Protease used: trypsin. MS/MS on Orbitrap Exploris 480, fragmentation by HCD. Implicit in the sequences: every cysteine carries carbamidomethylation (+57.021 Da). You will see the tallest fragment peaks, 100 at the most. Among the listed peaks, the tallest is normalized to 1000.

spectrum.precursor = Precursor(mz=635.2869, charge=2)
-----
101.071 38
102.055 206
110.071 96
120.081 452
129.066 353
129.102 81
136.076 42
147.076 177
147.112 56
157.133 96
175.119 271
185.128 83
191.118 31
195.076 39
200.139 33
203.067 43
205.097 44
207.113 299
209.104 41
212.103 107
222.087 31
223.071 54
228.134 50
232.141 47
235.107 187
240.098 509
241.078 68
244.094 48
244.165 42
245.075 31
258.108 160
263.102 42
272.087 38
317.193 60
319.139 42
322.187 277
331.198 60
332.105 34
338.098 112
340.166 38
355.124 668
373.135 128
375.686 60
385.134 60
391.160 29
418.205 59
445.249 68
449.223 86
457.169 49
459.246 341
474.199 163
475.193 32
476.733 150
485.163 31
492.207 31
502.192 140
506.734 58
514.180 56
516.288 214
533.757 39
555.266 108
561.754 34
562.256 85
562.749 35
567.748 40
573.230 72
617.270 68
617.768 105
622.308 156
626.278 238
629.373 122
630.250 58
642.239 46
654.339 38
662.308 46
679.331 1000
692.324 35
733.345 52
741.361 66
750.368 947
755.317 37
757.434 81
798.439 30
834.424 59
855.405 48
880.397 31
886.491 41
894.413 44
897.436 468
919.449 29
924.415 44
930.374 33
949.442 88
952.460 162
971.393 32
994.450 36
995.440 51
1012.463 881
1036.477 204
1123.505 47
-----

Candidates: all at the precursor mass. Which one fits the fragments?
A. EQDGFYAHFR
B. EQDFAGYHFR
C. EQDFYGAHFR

Best fit: B
The matched b and y ions number 9 for A, 14 for B and 11 for C.

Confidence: secure, 99%
Identified fragments: {"Imm-Q": 101.071, "a1": 102.055, "Imm-H": 110.071, "Imm-F": 120.081, "AG internal": 129.066, "Imm-Y": 136.076, "y1": 175.119, "DF-CO internal": 235.107, "b2-H2O": 240.098, "QD internal": 244.094, "b2": 258.108, "DF internal": 263.102, "y2": 322.187, "y5^2": 340.166, "b3-H2O": 355.124, "b3": 373.135, "y6^2": 375.686, "QDF internal": 391.160, "y7^2": 449.223, "y3": 459.246, "b4-H2O": 502.192, "y8^2": 506.734, "y9-H2O^2": 561.754, "y9-NH3^2": 562.256, "b5-H2O": 573.230, "y4": 622.308, "precursor-H2O^2": 626.278, "b6-H2O": 630.250, "y5-NH3": 662.308, "y5": 679.331, "y6-NH3": 733.345, "y6": 750.368, "y7": 897.436, "b8-H2O": 930.374, "y8-H2O": 994.450, "y8-NH3": 995.440, "y8": 1012.463, "y9-NH3": 1123.505}